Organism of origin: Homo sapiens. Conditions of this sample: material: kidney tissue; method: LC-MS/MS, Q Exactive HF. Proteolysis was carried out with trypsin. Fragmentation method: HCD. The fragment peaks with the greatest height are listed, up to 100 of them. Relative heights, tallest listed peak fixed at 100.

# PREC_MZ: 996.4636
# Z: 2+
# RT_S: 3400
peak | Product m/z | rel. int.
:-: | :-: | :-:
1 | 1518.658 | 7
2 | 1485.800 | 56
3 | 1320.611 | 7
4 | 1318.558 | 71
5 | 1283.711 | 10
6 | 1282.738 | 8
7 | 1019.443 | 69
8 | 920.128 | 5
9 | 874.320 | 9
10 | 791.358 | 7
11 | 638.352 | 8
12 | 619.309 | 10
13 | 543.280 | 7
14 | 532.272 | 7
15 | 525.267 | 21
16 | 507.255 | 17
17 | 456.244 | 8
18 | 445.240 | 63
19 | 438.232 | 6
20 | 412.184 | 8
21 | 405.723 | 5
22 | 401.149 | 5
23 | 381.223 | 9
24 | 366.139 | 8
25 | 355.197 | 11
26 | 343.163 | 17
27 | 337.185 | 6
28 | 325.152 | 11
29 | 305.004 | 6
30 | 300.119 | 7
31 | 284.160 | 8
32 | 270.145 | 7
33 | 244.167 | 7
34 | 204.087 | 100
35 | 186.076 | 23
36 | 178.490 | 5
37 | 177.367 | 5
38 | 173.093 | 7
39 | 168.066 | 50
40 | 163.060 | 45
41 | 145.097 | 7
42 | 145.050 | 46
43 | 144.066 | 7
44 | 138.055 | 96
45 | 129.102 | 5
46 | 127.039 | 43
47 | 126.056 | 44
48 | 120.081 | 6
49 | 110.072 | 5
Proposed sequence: TATSLSLPSDPMGDSSPGSGK, probability 0.90
Theoretical neutral mass: 1990.9154 Da
Intensity explained: 30%
Protein's organism: Homo sapiens
Measured neutral mass: 1990.913 Da
Residues whose order the peaks leave open: T1-A2, T3-L5, S6-L7, P8-D10, P11-M12, G13-D14, P17-K21
Marked peaks:
445.240,y5
532.272,y6
619.309,y7
791.358,y9
1019.443,y11
1318.558,y14
1518.658,y16
173.093,b2
129.102,y1-H2O
343.163,b4-H2O
456.244,b5-H2O
543.280,b6-H2O
145.097,a2
300.119,int. PSD
401.149,int. DPMG